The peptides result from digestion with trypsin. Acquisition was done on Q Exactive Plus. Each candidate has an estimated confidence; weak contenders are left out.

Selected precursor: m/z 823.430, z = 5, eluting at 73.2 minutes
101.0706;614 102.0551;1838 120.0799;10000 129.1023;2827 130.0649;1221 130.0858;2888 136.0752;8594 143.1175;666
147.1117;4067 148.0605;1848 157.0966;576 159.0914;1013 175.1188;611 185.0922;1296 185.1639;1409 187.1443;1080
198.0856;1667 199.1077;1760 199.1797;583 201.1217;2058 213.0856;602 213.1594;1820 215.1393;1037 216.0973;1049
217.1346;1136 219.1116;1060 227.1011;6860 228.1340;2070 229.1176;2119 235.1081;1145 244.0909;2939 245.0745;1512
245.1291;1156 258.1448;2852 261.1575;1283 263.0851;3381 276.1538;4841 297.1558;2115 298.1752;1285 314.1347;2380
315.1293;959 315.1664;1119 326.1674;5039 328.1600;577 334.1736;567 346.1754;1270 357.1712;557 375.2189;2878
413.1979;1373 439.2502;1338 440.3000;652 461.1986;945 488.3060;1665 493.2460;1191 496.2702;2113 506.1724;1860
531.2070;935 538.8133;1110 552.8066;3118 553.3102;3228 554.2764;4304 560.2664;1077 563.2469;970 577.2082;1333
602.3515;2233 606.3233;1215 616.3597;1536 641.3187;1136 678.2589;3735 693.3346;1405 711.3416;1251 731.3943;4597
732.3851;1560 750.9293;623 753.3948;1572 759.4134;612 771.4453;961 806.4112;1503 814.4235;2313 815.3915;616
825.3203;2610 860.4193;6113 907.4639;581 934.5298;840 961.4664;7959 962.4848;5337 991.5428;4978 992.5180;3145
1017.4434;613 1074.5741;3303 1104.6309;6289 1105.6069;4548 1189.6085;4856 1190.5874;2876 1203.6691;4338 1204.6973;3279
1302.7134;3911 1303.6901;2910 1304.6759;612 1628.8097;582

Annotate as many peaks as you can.
mz,ion
147.11,y1 +K
276.15,y2 +E
375.22,y3 +V
488.31,y4 +L
616.36,y5 +Q
731.39,y6 +D
860.42,y7 +E
961.47,y8 +T
1074.57,y9 +L
1189.61,y10 +D
814.42,y14²⁺
440.30,b4
771.45,b7 +PFS
934.53,b8 +Y
991.54,b9 +G
496.27,b9²⁺
1104.63,b10 +L
552.81,b10²⁺
1203.67,b11 +V
602.35,b11²⁺
759.41,b14²⁺ +VQS
129.10,y1-H2O
130.09,y1-NH3
258.14,y2-H2O
143.12,a2
157.10,SP-CO internal
185.09,SP internal
185.16,LV-CO internal
187.14,LT-CO internal
198.09,QS-H2O internal
199.11,PE-CO internal
201.12,EV-CO internal
213.16,LV internal
215.14,LT internal
216.10,QS internal
217.13,PF-CO internal
227.10,PE internal
228.13,VQ internal
229.12,EV internal
235.11,FS internal
244.09,DQ internal
245.07,ED internal
245.13,PF internal
297.16,VQS-H2O internal
314.13,SPE internal
315.17,VQS internal
326.17,PEV internal
334.17,YGL internal
439.25,PEVL internal
461.20,FSPE internal
554.28,PEVLD internal
101.07,immonium Q
102.06,immonium E
120.08,immonium F
136.08,immonium Y
553.31,b10²⁺ iso1

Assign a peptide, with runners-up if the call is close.
LGIRPFSYGLVVQSVYDNGSVFSPEVLDLTEDQLVEK
Confidence: 99%

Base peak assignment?
The peak at m/z 120.0799 comes from immonium F, that is, the immonium ion of phenylalanine.

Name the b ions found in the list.
b4, b7, b8, b9, b10, b11 and b14.